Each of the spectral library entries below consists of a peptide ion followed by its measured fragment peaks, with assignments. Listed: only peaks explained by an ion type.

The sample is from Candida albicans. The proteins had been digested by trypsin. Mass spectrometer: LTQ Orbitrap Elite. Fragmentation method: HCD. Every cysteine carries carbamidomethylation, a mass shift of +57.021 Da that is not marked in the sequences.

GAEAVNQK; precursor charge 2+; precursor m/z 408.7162
101.072;100 a2
102.056;51 imm E
129.067;70 b2
129.103;24 y1-H2O
130.087;11 y1-NH3
143.119;5 int(AV-CO)
147.114;18 y1
171.114;5 int(AV)
173.093;15 int(AE-CO)
183.078;6 int(AE-H2O)
201.088;18 int(AE)
214.120;6 int(VN)
243.110;18 int(NQ)
244.646;3 y4^2+
257.162;10 y2-H2O
258.110;17 b3
258.146;25 y2-NH3
275.173;16 y2
285.156;4 int(AVN)
301.153;2 a4
329.147;5 b4
342.179;3 int(VNQ)
372.190;20 y3-NH3
389.216;47 y3
413.216;4 int(AVNQ)
471.258;5 y4-NH3
488.286;27 y4
542.301;4 y5-NH3
559.323;41 y5
670.356;12 y6-H2O
688.368;22 y6
Confidence: 0.99

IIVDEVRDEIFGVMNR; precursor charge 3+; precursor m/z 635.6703
102.056;8 imm E
104.054;19 imm M
120.082;70 imm F
175.120;21 y1
199.182;76 a2
227.177;27 b2
576.295;16 y5
668.350;16 y11^2+
723.366;14 y6
732.871;20 y12^2+
790.384;26 y13^2+
831.409;7 y14-NH3^2+
839.919;100 y14^2+
896.462;20 y15^2+
Confidence: 0.99

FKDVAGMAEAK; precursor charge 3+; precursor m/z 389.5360
102.056;10 imm E
104.054;26 imm M
120.082;100 imm F
129.103;74 y1-H2O
130.087;25 y1-NH3
147.113;41 y1
200.140;12 y2-H2O
201.124;13 y2-NH3
218.151;39 y2
260.108;5 int(AGM)
272.125;7 int(AEA)
276.173;7 b2
329.183;14 y3-H2O
332.130;4 int(MAE)
343.164;5 int(DVAG)
347.194;6 y3
391.197;14 b3
418.234;29 y4
490.272;5 b4
549.272;5 y5
606.294;13 y6
618.328;5 b6
Confidence: 0.99

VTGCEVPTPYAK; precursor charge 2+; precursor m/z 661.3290
102.056;32 imm E
129.103;84 y1-H2O
130.087;39 y1-NH3
133.044;22 imm C(cam)
136.076;73 imm Y
147.114;83 y1
173.130;65 a2
183.114;16 b2-H2O
201.125;55 b2
218.152;16 y2
240.135;29 b3-H2O
332.163;18 int(PYA)
347.104;21 int(GCE)
478.270;78 y4
561.304;34 y5-H2O
676.370;100 y6
775.439;25 y7
923.435;16 b9-H2O
1121.534;26 y10
Confidence: 0.99

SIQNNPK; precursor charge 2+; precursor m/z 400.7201
101.072;6 imm Q
129.103;14 y1-H2O
130.087;7 y1-NH3
147.114;12 y1
173.130;100 a2
201.124;7 b2
226.156;5 y2-H2O
227.140;2 y2-NH3
242.151;1 int(IQ)
243.110;6 int(QN)
244.167;21 y2
341.186;3 y3-NH3
357.152;5 int(QNN)
358.211;6 y3
455.226;2 y4-NH3
472.254;8 y4
583.289;21 y5-NH3
600.314;23 y5
Confidence: 0.99

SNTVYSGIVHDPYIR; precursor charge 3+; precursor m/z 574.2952
110.072;39 imm H
136.077;100 imm Y
175.120;34 y1
185.057;9 b2-NH3
202.083;25 b2
285.121;15 b3-H2O
303.132;8 b3
350.148;11 int(HDP)
400.708;11 y6^2+
548.323;58 y4
578.811;8 y10^2+
663.353;10 y5
800.411;17 y6
899.479;12 y7
1156.612;8 y10
Confidence: 0.99